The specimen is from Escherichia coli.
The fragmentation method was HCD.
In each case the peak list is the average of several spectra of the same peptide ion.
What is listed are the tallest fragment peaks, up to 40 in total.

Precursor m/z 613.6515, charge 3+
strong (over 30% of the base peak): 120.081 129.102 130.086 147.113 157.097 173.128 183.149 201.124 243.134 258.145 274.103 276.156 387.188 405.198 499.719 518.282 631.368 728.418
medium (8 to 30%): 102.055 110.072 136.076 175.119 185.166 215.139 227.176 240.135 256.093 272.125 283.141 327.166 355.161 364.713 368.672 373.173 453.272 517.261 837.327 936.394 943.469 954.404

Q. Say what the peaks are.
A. imm E at 102.055, imm F at 120.081, a2 at 129.102, y1-NH3 at 130.086, y1 at 147.113, b2 at 157.097, int(TV-CO) at 173.128, int(TV) at 201.124, int(LE-CO) at 215.139, int(LL) at 227.176, int(LE) at 243.134, int(GDT-H2O) at 256.093, y2-H2O at 258.145, b3 at 272.125, int(GDT) at 274.103, y2 at 276.156, b4-H2O at 355.161, y6 2+ at 364.713, b4 at 373.173, y3-H2O at 387.188, y3 at 405.198, int(PLLE) at 453.272, y4 at 518.282, y5 at 631.368, y6 at 728.418

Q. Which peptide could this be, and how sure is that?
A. VGDTVIEFDLPLLEEK + a sodium ion in place of a proton (+21.982 Da) (site open), probability 0.99

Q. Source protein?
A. PTS system glucose-specific EIIA component (crr, P69783), residues 116 to 131.

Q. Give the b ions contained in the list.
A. b2, b3 and b4.